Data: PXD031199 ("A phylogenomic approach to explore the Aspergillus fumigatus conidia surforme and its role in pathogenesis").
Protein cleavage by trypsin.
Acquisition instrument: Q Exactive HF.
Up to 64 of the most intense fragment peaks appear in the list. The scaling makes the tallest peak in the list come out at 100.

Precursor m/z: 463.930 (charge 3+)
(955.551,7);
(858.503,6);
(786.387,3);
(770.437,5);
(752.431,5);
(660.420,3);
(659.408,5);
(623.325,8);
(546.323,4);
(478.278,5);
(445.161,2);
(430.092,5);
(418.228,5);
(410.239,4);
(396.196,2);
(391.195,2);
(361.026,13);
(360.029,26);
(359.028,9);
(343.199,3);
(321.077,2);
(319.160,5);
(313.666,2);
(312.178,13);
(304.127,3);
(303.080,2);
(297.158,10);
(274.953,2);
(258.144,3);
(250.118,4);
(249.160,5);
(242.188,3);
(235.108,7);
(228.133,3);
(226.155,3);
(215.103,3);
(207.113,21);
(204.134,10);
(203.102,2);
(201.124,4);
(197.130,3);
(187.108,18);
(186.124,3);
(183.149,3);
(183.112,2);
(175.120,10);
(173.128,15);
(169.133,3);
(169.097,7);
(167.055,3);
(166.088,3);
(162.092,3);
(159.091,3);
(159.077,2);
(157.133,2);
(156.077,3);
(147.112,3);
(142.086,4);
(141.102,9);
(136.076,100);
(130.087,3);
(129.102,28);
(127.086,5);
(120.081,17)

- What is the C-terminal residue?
  The residue is lysine (K).

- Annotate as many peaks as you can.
  147.112: y1 +K, 204.134: y2 +G, 319.160: y3 +D, 418.228: y4 +V, 546.323: y5 +K, 659.408: y6 +L, 858.503: y8 +AQ, 955.551: y9 +P, 478.278: y9^2+, 235.108: b2 +YA, 129.102: y1-H2O, 130.087: y1-NH3, 186.124: y2-H2O, 187.108: y2-NH3, 770.437: y7-NH3, 304.127: b3-H2O, 207.113: a2, 141.102: int(PA-CO), 159.077: int(AS), 169.097: int(PA), 173.128: int(SL-CO), 183.112: int(SL-H2O), 201.124: int(SL), 215.103: int(VD), 242.188: int(LK), 297.158: int(PAQ), 343.199: int(KVD), 410.239: int(LPAQ), 136.076: imm(Y)

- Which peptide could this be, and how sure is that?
    YASLPAQLKVDGK (confidence 0.99)

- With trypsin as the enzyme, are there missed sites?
  1 missed, following K9.

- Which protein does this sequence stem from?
  Glucan endo-1,3-alpha-glucosidase agn1 (IFM53868_01920, A0ABQ1A9G6, Aspergillus udagawae), residues 128 to 140 (other genes whose proteins hold it: 5).